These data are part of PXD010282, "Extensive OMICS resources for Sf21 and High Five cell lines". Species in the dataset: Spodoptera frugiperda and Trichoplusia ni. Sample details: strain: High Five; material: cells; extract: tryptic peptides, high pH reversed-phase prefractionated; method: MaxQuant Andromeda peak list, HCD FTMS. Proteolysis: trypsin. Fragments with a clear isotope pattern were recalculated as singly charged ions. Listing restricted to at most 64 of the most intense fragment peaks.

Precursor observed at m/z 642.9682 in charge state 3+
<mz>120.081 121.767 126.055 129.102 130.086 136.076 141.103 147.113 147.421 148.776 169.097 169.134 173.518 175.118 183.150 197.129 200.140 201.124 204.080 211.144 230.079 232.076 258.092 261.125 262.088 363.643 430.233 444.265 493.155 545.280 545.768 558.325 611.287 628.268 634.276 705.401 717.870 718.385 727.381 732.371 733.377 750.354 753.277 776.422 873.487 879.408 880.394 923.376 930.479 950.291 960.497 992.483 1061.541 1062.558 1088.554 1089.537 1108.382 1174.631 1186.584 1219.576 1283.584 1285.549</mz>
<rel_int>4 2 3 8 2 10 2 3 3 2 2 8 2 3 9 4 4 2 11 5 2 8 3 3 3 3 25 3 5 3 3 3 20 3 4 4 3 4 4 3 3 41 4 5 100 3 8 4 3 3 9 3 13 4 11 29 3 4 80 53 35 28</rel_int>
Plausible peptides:
* C[Carbamidomethyl]ATC[Carbamidomethyl]PYLGMPAFKPGEK (confidence 99%)
PTMs: carbamidomethylation on C1 and carbamidomethylation on C4; Chemical formula: C85H131N21O24S3; Calculated monoisotopic mass: 1925.8838 Da; Explained intensity: 34%; Measured neutral mass: 1925.883 Da
Labelled peaks:
- 120.081: Imm-F
- 129.102: y1-H2O
- 130.086: y1-NH3
- 136.076: Imm-Y
- 147.113: y1
- 204.080: a2
- 232.076: b2
- 430.233: y4
- 444.265: internal PAFK
- 493.155: b4
- 558.325: y5
- 705.401: y6
- 717.870: y13^2
- 753.277: b6
- 776.422: y7
- 873.487: y8
- 923.376: b8
- 1061.541: y10
- 1174.631: y11